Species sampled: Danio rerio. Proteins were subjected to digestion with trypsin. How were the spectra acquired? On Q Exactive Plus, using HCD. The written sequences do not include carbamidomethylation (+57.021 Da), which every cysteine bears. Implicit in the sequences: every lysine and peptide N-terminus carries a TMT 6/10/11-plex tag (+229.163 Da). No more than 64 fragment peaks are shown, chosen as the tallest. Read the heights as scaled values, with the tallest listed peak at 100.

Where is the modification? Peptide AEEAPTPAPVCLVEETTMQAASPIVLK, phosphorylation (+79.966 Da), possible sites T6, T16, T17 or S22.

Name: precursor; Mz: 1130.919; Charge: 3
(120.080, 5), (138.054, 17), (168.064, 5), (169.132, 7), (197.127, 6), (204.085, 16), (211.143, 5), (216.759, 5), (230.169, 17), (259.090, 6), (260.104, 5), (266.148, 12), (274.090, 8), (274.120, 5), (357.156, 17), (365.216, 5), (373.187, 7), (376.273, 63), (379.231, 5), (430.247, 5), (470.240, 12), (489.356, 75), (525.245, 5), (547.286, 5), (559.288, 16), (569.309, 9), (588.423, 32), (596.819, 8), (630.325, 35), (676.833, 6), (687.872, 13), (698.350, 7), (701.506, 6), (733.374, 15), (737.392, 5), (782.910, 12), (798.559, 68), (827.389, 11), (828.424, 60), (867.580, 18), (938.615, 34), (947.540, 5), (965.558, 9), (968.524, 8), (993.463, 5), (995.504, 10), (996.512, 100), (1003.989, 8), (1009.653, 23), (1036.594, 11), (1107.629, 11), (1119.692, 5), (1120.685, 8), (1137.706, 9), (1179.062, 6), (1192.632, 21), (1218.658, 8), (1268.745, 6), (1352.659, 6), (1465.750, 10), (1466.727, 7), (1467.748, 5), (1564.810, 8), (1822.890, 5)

Position of the modification: S22. Written out: AEEAPTPAPVCLVEETTMQAAS(+79.97)PIVLK. A modification at S22 accounts for y6 at 965.558, y7 at 1036.594 and y8 at 1107.629, whereas one at T17 does not. Placement on S22 fits y6 at 965.558, y7 at 1036.594 and y8 at 1107.629; placement on T16 does not. Supporting ion data: b6 at 828.424, b8 at 996.512 and b10 at 1192.632. Fit: S22, not T6.

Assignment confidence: 99%
What each peak is:
m/z 376.27: y1
m/z 489.36: y2
m/z 588.42: y3
m/z 701.51: y4
m/z 798.56: y5
m/z 965.56: y6
m/z 1036.59: y7
m/z 1107.63: y8
m/z 430.25: b2
m/z 559.29: b3
m/z 630.33: b4
m/z 828.42: b6
m/z 996.51: b8
m/z 1192.63: b10
m/z 1352.66: b11
m/z 1465.75: b12
m/z 1564.81: b13
m/z 1822.89: b15
m/z 867.58: y6-H3PO4
m/z 947.54: y6-H2O
m/z 938.62: y7-H3PO4
m/z 1009.65: y8-H3PO4
m/z 1137.71: y9-H3PO4
m/z 1218.66: y9-NH3
m/z 1268.75: y10-H3PO4
m/z 968.52: a8
m/z 169.13: internal-PV-CO
m/z 197.13: internal-PV
m/z 211.14: internal-PI
m/z 259.09: internal-EE
m/z 260.10: internal-VC
m/z 266.15: internal-PAP
m/z 274.12: internal-CL
m/z 357.16: internal-PVC
m/z 365.22: internal-PAPV
m/z 373.19: internal-VCL
m/z 470.24: internal-PVCL
m/z 525.25: internal-PAPVC
m/z 569.31: internal-PVCLV
m/z 698.35: internal-PVCLVE
m/z 230.17: tag ion